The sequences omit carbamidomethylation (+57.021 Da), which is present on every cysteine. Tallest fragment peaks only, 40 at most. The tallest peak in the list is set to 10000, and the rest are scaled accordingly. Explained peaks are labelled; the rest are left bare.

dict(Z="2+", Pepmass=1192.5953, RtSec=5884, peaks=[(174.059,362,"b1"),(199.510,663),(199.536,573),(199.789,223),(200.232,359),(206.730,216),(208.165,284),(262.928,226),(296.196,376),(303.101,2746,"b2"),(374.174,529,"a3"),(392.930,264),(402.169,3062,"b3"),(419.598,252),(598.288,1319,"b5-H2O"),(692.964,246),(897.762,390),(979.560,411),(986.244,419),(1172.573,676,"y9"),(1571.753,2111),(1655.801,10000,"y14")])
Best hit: (ac)-MEVITIPALSDNYMYVVIDR (90%)
Elemental formula: C107H170N24O33S2
Calculated monoisotopic mass: 2383.1804 Da
Bonds covered: 5 of 19
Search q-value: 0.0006
From protein: hydroxyacylglutathione hydrolase (G4VRK1)
Taxon: Schistosoma mansoni
Observed mass: 2383.176 Da
Order not shown by the fragments: I4-I6, P7-D11, N12-R20

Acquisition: In terms of species, the sample is from Schistosoma mansoni. Sample details: material: esophageal fragment; time: adult, 45 days after mouse infection. Proteins were cut into peptides with trypsin.